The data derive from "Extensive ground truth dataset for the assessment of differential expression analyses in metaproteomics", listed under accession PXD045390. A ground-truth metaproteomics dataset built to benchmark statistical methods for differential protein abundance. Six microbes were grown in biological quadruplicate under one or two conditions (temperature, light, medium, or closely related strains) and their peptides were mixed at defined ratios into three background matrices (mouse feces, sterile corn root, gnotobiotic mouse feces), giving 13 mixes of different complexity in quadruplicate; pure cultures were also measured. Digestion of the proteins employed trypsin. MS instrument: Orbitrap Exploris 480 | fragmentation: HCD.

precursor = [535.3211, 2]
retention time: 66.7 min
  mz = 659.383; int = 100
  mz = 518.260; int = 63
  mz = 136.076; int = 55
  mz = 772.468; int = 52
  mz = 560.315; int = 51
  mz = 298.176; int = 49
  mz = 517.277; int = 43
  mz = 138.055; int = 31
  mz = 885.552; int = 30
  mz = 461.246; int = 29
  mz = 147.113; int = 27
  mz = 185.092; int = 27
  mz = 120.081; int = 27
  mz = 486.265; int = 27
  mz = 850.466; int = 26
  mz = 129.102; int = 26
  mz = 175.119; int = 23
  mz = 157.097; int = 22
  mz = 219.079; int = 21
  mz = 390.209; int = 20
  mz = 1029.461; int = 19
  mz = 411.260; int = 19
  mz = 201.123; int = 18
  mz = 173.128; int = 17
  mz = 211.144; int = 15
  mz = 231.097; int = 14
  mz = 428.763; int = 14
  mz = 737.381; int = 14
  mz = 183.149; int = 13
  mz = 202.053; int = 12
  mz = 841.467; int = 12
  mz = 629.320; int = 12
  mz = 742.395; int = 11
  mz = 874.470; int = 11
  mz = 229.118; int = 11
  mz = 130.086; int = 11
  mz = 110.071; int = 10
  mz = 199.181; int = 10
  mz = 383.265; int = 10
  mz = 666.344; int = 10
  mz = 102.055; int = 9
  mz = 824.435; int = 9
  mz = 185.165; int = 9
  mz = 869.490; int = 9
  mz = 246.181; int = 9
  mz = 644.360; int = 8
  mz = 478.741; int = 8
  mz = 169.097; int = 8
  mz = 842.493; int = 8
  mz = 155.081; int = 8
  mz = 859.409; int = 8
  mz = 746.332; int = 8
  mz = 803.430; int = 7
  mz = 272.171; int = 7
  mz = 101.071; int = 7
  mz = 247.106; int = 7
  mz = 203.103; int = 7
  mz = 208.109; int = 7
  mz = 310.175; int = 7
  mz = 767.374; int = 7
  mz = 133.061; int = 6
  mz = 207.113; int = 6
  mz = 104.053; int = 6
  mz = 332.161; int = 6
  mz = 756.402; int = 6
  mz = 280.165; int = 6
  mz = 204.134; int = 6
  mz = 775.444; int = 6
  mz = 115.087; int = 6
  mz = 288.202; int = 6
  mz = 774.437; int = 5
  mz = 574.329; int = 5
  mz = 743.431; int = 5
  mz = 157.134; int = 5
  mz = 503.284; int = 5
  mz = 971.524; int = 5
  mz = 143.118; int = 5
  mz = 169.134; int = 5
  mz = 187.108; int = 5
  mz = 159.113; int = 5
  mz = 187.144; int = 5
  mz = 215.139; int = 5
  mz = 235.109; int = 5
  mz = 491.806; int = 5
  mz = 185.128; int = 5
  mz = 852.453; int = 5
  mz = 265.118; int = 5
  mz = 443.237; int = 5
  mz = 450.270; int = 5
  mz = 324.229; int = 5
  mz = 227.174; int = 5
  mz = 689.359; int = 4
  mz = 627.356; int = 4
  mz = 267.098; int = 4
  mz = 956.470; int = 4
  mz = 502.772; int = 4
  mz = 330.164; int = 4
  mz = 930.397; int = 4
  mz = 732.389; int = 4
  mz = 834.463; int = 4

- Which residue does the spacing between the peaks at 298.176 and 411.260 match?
  A gap of 113.084 fits leucine or isoleucine (L/I), residue mass 113.084.

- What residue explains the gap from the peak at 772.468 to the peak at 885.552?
  The step is 113.084; leucine or isoleucine (L/I) has residue mass 113.084 and matches it.

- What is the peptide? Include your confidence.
  SPLIVGQVTR 0.99

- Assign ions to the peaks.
  - 101.071: imm. Q
- 157.097: a2
- 175.119: y1
- 185.092: b2
- 280.165: b3-18
- 298.176: b3
- 324.229: internal PLI
- 383.265: a4
- 411.260: b4
- 486.265: y4-17
- 491.806: y9(2+)
- 560.315: y5
- 659.383: y6
- 772.468: y7
- 885.552: y8
Probable co-eluting peptide: VSVDHGTAFDIAGTGR [z=3] - b2 187.108, y4 390.209, y5 461.246, y6 574.329, y7 689.359, b10 1029.461